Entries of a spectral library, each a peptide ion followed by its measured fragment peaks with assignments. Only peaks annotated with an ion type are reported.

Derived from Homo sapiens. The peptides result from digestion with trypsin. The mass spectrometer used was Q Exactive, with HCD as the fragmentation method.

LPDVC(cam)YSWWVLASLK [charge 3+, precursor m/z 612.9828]
129.102 ... 186 "y1-H2O"
136.076 ... 354 "Imm-Y"
147.113 ... 203 "y1"
157.134 ... 66 "int(LA-CO)"
159.092 ... 999 "Imm-W"
183.149 ... 72 "a2"
185.128 ... 61 "int(LA)"
185.165 ... 82 "int(VL-CO)"
201.122 ... 59 "y4-NH3²⁺"
213.160 ... 69 "int(VL)"
260.195 ... 62 "y2"
272.160 ... 70 "int(LAS)"
312.153 ... 63 "int(PDV)"
347.231 ... 56 "y3"
418.264 ... 86 "y4"
425.237 ... 72 "b4"
531.351 ... 241 "y5"
630.421 ... 114 "y6"
Est. probability: 0.99